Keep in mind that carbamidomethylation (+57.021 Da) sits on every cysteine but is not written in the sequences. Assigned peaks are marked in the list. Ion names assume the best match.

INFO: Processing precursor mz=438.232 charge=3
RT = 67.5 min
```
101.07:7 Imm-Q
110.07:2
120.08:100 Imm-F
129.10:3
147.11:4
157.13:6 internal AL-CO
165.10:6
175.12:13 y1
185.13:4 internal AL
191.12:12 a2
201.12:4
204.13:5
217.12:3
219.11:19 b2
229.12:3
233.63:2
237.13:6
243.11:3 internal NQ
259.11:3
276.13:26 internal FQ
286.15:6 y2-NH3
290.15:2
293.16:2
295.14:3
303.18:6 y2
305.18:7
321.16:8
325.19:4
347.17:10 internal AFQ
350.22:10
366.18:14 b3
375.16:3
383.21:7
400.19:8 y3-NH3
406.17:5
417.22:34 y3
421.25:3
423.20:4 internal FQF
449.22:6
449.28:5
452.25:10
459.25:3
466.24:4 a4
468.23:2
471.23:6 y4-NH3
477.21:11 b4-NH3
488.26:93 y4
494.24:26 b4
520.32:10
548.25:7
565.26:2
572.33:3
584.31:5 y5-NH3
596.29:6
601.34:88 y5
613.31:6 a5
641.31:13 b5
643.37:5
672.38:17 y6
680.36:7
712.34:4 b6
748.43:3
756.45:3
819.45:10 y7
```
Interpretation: FAFQFALANQR, 0.99
Mods: none
Matched intensity: 77%
Bond coverage: 9 of 10
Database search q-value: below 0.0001
Species: Sordaria macrospora
Measured neutral mass: 1311.674 Da
Order not shown by the fragments: F1-A2

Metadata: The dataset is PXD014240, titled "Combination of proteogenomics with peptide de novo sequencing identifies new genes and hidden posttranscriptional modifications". organism=Sordaria macrospora. Sample details: strain: R19027 (wild type); genotype: wild type; genome: PRJNA391581; material: mycelium; time: 7 days; medium: BMM liquid medium; method: trypsin digestion, pH 8. Peptides were generated by digestion with trypsin.